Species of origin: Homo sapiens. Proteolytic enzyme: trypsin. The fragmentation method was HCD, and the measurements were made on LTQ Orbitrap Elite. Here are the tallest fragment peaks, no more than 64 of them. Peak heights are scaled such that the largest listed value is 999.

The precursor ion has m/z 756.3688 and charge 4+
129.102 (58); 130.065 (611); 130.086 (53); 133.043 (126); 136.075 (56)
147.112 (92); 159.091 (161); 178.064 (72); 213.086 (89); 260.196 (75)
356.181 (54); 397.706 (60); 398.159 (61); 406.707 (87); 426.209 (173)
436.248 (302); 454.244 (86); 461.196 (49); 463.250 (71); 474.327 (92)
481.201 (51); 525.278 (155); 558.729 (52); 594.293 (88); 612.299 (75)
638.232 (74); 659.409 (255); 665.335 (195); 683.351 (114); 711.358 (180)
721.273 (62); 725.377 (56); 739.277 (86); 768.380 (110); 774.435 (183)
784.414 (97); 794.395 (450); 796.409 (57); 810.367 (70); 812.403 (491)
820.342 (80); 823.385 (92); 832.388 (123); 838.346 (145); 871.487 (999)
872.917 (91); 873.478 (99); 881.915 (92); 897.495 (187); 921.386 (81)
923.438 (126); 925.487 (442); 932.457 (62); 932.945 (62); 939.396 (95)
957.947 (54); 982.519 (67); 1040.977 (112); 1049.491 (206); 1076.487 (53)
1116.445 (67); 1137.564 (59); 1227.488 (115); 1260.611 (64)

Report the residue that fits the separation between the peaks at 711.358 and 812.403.
Measured gap 101.045 versus residue mass 101.048: a match to threonine (T).

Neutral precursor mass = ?
3021.446 Da, found by subtracting 1.00728 from the m/z and multiplying the difference by 4.

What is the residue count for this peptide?
It has 26 residues.

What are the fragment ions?
147.112 y1 | 260.196 y2 | 474.327 y4 | 659.409 y6 | 774.435 y7 | 871.487 y8 | 436.248 y8 2+ | 1260.611 y11 | 1049.491 y18 2+ | 426.209 b4 | 525.278 b5 | 711.358 b6 | 356.181 b6 2+ | 812.403 b7 | 406.707 b7 2+ | 925.487 b8 | 463.250 b8 2+ | 1137.564 b10 | 832.388 b14 2+ | 881.915 b15 2+ | 1076.487 b18 2+ | 129.102 y1-H2O | 130.086 y1-NH3 | 982.519 y9-NH3 | 1040.977 y18-NH3 2+ | 794.395 b7-H2O | 397.706 b7-H2O 2+ | 454.244 b8-H2O 2+ | 823.385 b14-H2O 2+ | 872.917 b15-H2O 2+ | 923.438 b16-H2O 2+ | 784.414 a7 | 897.495 a8 | 213.086 int(PD) | 612.299 int(PDGQTL) | 638.232 int(PDQC(+57.02)H) | 739.277 int(PDQC(+57.02)HT) | 133.043 imm(C(cam)) | 159.091 imm(W)

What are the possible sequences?
RPGDVWTLPDQC(+57.02)HTVTC(+57.02)QPDGQTLLK [near certain, 99%]

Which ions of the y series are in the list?
y1, y2, y4, y6, y7, y8, y11 and y18.

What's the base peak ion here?
The m/z 871.487 peak is y8, meaning the last 8 residues (PDGQTLLK), charge 1+.